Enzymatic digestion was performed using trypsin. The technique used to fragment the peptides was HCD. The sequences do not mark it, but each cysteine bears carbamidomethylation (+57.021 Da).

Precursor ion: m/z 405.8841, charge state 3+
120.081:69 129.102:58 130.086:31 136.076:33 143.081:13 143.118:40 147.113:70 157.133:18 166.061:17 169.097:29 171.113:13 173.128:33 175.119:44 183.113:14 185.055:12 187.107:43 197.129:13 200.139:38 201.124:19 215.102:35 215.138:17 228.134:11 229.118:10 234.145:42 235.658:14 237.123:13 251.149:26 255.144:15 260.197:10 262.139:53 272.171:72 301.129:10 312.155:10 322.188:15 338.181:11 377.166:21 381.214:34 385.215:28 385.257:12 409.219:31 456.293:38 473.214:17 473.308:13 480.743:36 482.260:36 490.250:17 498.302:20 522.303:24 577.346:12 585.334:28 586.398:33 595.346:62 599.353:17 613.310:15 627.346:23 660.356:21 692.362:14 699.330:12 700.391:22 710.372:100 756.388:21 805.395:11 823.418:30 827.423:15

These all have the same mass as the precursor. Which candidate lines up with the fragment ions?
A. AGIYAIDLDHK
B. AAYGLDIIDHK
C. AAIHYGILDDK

The answer is C. Number of matched b and y ions: 1 for A, 2 for B and 9 for C.

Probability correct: 99%
Fragment assignments: y1+ at 147.113, y1-H2O+ at 129.102, y2+ at 262.139, y8++ at 480.743, immonium Y at 136.076, y1-NH3+ at 130.086, y7+ at 823.418, y3+ at 377.166, y6+ at 660.356, y4+ at 490.250, b6+ at 613.310, int AIH at 322.188, b2+ at 143.081